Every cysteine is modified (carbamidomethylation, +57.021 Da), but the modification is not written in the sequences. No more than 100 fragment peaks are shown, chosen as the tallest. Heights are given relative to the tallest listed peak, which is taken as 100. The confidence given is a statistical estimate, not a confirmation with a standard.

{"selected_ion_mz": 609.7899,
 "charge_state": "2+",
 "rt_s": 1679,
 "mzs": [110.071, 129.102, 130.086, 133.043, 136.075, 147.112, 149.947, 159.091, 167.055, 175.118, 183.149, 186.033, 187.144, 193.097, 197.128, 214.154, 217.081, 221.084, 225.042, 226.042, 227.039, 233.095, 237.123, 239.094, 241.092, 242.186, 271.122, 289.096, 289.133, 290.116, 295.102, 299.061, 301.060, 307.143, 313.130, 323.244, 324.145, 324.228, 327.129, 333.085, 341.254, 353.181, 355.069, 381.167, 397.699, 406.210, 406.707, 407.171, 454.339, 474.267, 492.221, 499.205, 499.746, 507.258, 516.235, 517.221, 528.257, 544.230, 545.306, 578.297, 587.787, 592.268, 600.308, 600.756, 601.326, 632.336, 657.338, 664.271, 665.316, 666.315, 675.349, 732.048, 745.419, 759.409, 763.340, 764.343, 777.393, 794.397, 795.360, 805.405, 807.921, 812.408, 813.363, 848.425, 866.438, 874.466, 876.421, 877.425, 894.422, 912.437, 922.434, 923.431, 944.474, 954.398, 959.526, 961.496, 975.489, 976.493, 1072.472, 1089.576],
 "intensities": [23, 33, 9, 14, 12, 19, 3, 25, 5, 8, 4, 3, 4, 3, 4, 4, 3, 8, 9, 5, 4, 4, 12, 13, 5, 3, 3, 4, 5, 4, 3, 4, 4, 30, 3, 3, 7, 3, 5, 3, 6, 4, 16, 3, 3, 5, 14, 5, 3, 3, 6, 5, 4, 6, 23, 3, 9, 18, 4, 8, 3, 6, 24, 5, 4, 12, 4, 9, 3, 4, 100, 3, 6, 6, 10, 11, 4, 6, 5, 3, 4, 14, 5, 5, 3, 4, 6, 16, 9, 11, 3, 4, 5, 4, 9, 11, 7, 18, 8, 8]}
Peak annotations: imm H at 110.071, y1-H2O at 129.102, y1-NH3 at 130.086, imm C(cam) at 133.043, imm Y at 136.075, y1 at 147.112, imm W at 159.091, a2 at 193.097, y2-H2O at 289.133, y2-NH3 at 290.116, y2 at 307.143, WH internal at 324.145, GWH internal at 381.167, y7-H2O++ at 397.699, y3 at 406.210, y7++ at 406.707, b3 at 407.171, y8++ at 499.746, y4 at 507.258, a4 at 516.235, y9++ at 528.257, b4 at 544.230, y5 at 578.297, y6-H2O at 657.338, y6 at 675.349, y7-H2O at 794.397, b7-H2O at 795.360, y7 at 812.408, b7 at 813.363, b8-H2O at 894.422, b8 at 912.437, b9 at 1072.472
First choice: YGWHPATVCK
Conf.: 99%
PTMs: only the fixed ones; Monoisotopic mass: 1217.5652 Da; Explained intensity: 52%; Cleavages seen: 9 of 9

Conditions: The sample comes from Homo sapiens. Sample details: strain: U2OS; material: cells; genotype: overexpression of TMEM55B-GFP; extract: GFP immunoprecipitation, gel bands. Protein digestion was performed with trypsin. Acquisition details: instrument Orbitrap Fusion Lumos, fragmentation HCD.